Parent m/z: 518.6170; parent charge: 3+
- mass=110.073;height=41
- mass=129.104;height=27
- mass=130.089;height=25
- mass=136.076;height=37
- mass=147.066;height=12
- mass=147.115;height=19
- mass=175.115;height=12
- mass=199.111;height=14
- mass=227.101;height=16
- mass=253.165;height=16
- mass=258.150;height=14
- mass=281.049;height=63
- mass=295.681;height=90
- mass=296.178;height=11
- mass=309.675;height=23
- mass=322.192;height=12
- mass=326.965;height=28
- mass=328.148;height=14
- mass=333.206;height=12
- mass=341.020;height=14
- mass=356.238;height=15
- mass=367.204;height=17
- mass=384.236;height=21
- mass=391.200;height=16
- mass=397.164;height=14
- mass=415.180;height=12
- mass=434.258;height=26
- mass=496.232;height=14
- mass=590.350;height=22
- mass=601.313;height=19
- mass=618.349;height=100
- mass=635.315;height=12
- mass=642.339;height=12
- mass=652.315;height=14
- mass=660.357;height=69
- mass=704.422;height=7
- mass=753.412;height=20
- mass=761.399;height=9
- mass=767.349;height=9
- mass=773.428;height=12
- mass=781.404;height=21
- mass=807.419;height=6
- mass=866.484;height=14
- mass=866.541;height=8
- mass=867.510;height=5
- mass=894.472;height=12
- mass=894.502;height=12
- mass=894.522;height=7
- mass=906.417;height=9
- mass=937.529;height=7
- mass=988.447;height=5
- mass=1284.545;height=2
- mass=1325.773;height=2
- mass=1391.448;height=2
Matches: {"LRNPHYLPETSVK": "99%"}
PTMs: none
Calculated mass: 1552.8362 Da
Explained intensity: 54%
Backbone bonds with an ion: 6 of 12
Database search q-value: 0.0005
Labelled peaks:
- y_1 +K, 147.115
- y_4 +TSV, 434.258
- y_6 +PE, 660.357
- y_7 +L, 773.428
- b_3 +LRN, 384.236
- b_5 +PH, 618.349
- b_5 2+, 309.675
- b_6 +Y, 781.404
- b_7 +L, 894.502
- y_1-H2O, 129.104
- y_6-H2O, 642.339
- b_2-NH3, 253.165
- b_3-NH3, 367.204
- b_5-NH3, 601.313
- a_3, 356.238
- a_5, 590.350
- a_6, 753.412
- internal PE, 227.101
- internal PET, 328.148
- internal PETS, 415.180
- Imm-H, 110.073
- Imm-Y, 136.076

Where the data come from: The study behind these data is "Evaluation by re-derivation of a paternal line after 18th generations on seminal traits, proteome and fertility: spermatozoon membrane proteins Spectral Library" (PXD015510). Sample species: Oryctolagus cuniculus cuniculus. Experimental condition: strain: paternal line R; material: spermatozoa. For digestion, trypsin was used. The data come from TripleTOF 5600.